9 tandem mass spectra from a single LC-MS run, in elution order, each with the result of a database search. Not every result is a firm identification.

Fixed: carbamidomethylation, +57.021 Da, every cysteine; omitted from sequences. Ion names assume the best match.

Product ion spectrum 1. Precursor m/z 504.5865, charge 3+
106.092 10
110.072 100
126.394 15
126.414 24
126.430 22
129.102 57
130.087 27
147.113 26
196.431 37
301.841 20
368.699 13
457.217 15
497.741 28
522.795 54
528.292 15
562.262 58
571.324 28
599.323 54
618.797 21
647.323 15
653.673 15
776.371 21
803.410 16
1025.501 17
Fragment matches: immonium H (110.072) | y1-H2O (129.102) | y1-NH3 (130.087) | y1 (147.113) | b7++ (368.699) | y7++ (457.217) | b9++ (497.741) | b5 (528.292) | b10++ (562.262) | b6 (599.323) | b11++ (618.797) | y5 (647.323) | y6 (776.371)
Match: RLGSNAHEEELEK
Assignment confidence: 99%
Calculated mass: 1510.7376 Da; Share of listed intensity explained: 64%; Cleavage: one end was not made by the enzyme

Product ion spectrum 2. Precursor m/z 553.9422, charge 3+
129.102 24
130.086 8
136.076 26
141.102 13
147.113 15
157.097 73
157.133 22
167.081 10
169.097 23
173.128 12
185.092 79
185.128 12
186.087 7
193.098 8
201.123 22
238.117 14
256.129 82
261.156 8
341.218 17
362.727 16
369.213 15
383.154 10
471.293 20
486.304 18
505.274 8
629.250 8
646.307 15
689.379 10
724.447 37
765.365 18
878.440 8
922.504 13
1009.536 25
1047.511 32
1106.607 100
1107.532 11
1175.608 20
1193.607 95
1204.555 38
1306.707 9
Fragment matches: y1-H2O (129.102) | y1-NH3 (130.086) | internal PA-CO (141.102) | y1 (147.113) | a2 (157.097) | internal AI-CO (157.133) | b2-H2O (167.081) | internal PA (169.097) | internal IS-CO (173.128) | b2 (185.092) | internal AI (185.128) | internal IS (201.123) | b3-H2O (238.117) | b3 (256.129) | y2 (261.156) | a4 (341.218) | y6++ (362.727) | b4 (369.213) | y4 (471.293) | y9-H3PO4++ (505.274) | y11++ (646.307) | y13-H3PO4++ (689.379) | y6 (724.447) | y8-H3PO4 (922.504) | y9-H3PO4 (1009.536) | y12-H3PO4 (1306.707)
Match: SPAISPSES[Phospho]PRPLNK
Assignment confidence: 95%
Calculated mass: 1658.8029 Da; Share of listed intensity explained: 60%

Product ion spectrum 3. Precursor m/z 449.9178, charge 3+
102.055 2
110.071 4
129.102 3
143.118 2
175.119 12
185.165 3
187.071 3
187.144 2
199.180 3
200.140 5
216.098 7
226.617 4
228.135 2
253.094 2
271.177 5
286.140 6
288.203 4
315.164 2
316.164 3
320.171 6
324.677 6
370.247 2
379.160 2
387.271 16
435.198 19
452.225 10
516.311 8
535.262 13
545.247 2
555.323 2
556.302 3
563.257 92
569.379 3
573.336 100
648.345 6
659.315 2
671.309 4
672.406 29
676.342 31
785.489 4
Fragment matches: immonium E (102.055) | immonium H (110.071) | y1 (175.119) | internal GE (187.071) | internal HD (253.094) | y2-NH3 (271.177) | internal VGE (286.140) | y2 (288.203) | b3 (320.171) | y3-NH3 (370.247) | y3 (387.271) | b4 (435.198) | y4 (516.311) | a5 (535.262) | b5-H2O (545.247) | y5-H2O (555.323) | b5 (563.257) | y5 (573.336) | a6 (648.345) | b6-NH3 (659.315) | y6 (672.406) | b6 (676.342) | y7 (785.489)
Match: [Delta:H(2)C(2)]-VGHDQLVGEVIR
Assignment confidence: 90%
Calculated mass: 1346.7306 Da; Share of listed intensity explained: 85%

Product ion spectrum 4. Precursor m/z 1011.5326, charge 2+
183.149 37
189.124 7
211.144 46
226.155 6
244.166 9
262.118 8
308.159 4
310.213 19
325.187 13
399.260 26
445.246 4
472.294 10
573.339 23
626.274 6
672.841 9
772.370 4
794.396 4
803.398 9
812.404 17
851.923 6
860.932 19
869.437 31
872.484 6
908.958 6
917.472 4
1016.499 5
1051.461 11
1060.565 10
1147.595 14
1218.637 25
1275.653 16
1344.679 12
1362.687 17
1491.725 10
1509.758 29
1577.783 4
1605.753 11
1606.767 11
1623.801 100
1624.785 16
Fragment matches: internal PI-CO (183.149) | y2 (189.124) | internal PI (211.144) | b2 (226.155) | internal FN (262.118) | internal PIV (310.213) | internal NPI (325.187) | y4 (399.260) | internal PVFT (445.246) | b4 (472.294) | b5 (573.339) | b14-H2O++ (672.841) | b16-H2O++ (803.398) | b16++ (812.404) | b17-H2O++ (851.923) | b17++ (860.932) | b8 (872.484) | b18-NH3++ (908.958) | b18++ (917.472) | b10 (1060.565) | b11 (1147.595) | b12 (1218.637) | b13 (1275.653) | b14-H2O (1344.679) | b14 (1362.687) | b15 (1509.758) | b16-NH3 (1606.767) | b16 (1623.801)
Match: KPVFTPTTSTSAGSFNPIVA
Assignment confidence: 99%
Calculated mass: 2021.0470 Da; Share of listed intensity explained: 81%; Cleavage: one end was not made by the enzyme

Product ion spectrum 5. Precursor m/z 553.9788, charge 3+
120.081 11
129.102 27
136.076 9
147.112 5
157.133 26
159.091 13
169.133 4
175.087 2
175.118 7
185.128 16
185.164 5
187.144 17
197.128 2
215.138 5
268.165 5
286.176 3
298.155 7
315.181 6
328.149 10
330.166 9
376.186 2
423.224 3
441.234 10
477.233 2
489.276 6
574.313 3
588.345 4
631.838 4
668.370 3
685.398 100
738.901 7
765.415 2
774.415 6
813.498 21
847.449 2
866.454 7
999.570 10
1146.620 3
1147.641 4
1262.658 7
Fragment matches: immonium F (120.081) | a2 (157.133) | immonium W (159.091) | internal PV-CO (169.133) | y1 (175.118) | b2 (185.128) | internal TI-CO (187.144) | internal PV (197.128) | internal TI (215.138) | b3-H2O (268.165) | b3 (286.176) | internal WK (315.181) | internal TID (330.166) | internal IDF (376.186) | internal TIDF (477.233) | y4 (489.276) | y5 (588.345) | y6-NH3 (668.370) | y6 (685.398) | y13-NH3++ (765.415) | y7 (813.498) | y8 (999.570)
Match: LATIDFWKPVSNIR
Assignment confidence: 99%
Calculated mass: 1658.9144 Da; Share of listed intensity explained: 69%; Cleavage: one end was not made by the enzyme

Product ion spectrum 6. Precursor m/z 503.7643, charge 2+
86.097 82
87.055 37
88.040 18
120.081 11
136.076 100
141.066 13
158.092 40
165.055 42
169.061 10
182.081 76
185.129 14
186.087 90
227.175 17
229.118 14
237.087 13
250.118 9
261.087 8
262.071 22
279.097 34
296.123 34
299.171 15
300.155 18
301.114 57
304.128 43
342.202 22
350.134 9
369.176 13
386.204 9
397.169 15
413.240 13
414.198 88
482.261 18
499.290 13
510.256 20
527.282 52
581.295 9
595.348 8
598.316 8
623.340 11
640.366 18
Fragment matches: immonium L/I (86.097) | a1 (87.055) | immonium D (88.040) | immonium Y (136.076) | a2 (158.092) | b2-NH3 (169.061) | y1 (182.081) | internal LA (185.129) | b2 (186.087) | internal LI (227.175) | internal DL (229.118) | y2-NH3 (279.097) | y2 (296.123) | internal LAN (299.171) | internal ADL (300.155) | b3 (301.114) | internal DLI (342.202) | y3-NH3 (350.134) | a4 (386.204) | b4-NH3 (397.169) | internal ADLI (413.240) | b4 (414.198) | a5 (499.290) | b5-NH3 (510.256) | b5 (527.282) | b6-NH3 (623.340) | b6 (640.366)
Match: NADLILANY
Assignment confidence: 99%
Calculated mass: 1005.5131 Da; Share of listed intensity explained: 81%; Cleavage: one end was not made by the enzyme

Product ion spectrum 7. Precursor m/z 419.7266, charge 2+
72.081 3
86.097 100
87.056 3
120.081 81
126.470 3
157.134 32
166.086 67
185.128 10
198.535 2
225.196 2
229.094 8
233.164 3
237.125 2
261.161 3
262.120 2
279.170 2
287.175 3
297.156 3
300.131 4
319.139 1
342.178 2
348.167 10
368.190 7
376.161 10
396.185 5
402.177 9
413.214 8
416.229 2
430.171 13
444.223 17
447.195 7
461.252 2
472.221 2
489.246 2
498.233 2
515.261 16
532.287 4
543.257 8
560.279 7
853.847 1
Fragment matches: immonium L/I (86.097) | immonium N (87.056) | immonium F (120.081) | a2 (157.134) | y1 (166.086) | b2 (185.128) | internal GGN (229.094) | y2-H2O (261.161) | internal NF (262.120) | y2 (279.170) | internal GNF (319.139) | internal IGGN (342.178) | internal GGNF (376.161) | b5-NH3 (396.185) | b5 (413.214) | a6 (532.287) | b6-NH3 (543.257) | b6 (560.279)
Match: AIGGNFLF
Assignment confidence: 95%
Calculated mass: 837.4385 Da; Share of listed intensity explained: 76%; Cleavage: one end was not made by the enzyme

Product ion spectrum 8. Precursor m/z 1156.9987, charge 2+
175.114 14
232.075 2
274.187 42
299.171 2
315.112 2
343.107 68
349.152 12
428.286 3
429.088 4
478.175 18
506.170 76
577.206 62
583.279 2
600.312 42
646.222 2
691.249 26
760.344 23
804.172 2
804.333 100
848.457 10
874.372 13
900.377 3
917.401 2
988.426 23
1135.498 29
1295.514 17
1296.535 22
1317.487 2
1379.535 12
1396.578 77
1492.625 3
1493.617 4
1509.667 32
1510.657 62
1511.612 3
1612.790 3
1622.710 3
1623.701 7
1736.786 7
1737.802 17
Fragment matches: b2 (232.075) | y2 (274.187) | internal ANI (299.171) | a3 (315.112) | b3 (343.107) | internal YAN (349.152) | a4 (478.175) | b4 (506.170) | b5 (577.206) | y5-NH3 (583.279) | y5 (600.312) | b6 (691.249) | y6 (760.344) | b7 (804.333) | y7 (874.372) | b8-NH3 (900.377) | b8 (917.401) | y8 (988.426) | y9 (1135.498) | y10 (1295.514) | y11-NH3 (1379.535) | y11 (1396.578) | y12-NH3 (1492.625) | y12-NH3 M+1 (1493.617) | y12 (1509.667) | y13 (1622.710) | y14 (1736.786)
Match: CAQ[Ammonia-loss]YANIITCFNNCPNDVR
Assignment confidence: 75%

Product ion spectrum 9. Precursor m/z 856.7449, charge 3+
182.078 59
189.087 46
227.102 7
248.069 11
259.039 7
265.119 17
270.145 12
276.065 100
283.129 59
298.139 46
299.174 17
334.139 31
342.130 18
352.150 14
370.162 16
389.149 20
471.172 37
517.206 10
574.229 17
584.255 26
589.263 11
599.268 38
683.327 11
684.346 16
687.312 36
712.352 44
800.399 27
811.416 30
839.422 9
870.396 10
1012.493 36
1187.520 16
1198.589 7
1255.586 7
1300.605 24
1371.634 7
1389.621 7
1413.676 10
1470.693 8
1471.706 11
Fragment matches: internal ST (189.087) | internal PE (227.102) | a2 (248.069) | y2-H2O (265.119) | b2 (276.065) | y2 (283.129) | internal IQG (299.174) | internal PED (342.130) | y3-H2O (352.150) | y3 (370.162) | b3 (389.149) | internal PEDE (471.172) | b4 (517.206) | b5 (574.229) | internal PEDEI (584.255) | internal PEDEIV (683.327) | b6 (687.312) | b7 (800.399) | b12-NH3 (1371.634)
Match: DCIQGLINTEMIKPEDEIVSTY
Assignment confidence: 90%
Calculated mass: 2567.2135 Da; Share of listed intensity explained: 53%; Cleavage: one end was not made by the enzyme

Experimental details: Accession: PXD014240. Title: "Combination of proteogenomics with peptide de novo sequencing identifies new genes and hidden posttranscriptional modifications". Source organism: Sordaria macrospora. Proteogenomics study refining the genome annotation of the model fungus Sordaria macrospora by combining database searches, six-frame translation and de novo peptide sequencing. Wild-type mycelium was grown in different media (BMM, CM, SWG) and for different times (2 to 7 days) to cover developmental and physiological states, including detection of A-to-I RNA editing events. Conditions of this sample: strain: R19027 (wild type); genotype: wild type; genome: PRJNA391581; material: mycelium; time: 7 days; medium: BMM liquid medium; method: trypsin digestion, pH 8. The sample was digested using trypsin.